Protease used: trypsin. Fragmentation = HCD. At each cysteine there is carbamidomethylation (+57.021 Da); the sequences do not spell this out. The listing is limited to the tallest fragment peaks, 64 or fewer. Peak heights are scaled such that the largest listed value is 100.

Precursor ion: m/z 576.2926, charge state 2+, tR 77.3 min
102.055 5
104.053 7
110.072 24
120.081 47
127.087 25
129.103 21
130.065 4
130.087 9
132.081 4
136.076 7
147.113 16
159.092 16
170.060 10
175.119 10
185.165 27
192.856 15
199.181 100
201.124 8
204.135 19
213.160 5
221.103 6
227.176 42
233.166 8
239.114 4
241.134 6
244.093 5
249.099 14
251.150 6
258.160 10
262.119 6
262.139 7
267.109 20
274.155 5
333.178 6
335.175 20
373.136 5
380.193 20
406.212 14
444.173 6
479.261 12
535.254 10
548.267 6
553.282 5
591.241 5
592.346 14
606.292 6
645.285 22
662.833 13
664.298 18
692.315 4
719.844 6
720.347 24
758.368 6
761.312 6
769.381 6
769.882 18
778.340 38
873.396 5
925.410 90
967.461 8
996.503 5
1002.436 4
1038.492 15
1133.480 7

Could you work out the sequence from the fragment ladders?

With m/z 576.2926 and charge 2+, the precursor has a neutral mass of 1150.571 Da.

y ions read from the C-terminal end; the starting point is water plus a proton (19.018):
y1 147.113: +128.095 = K
y2 204.135: +57.022 = G
y3 335.175: +131.040 = M
y4 406.212: +71.037 = A
y5 535.254: +129.042 = E
y6 664.298: +129.044 = E
y7 778.340: +114.042 = N
y8 925.410: +147.070 = F
y9 1038.492: +113.082 = L/I
MH+ - last y ion: 113.09 = L/I

The peptide assignment is LLFNEEAMGK, for which the calculated mass is 1150.569 Da. The steps do not tell L from I, so the letters chosen there are not shown by the ladders.

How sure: high, 99%
Interpreted peaks: y1 at 147.113, y2 at 204.135, y3 at 335.175, y4 at 406.212, y5 at 535.254, y6 at 664.298, y7 at 778.340, y8 at 925.410, y9 at 1038.492, b2 at 227.176, y1-H2O at 129.103, y1-NH3 at 130.087, y7-NH3 at 761.312, a2 at 199.181, int NE at 244.093, int FN at 262.119, int NEE at 373.136, int NEEA at 444.173, Imm-E at 102.055, Imm-M at 104.053, Imm-F at 120.081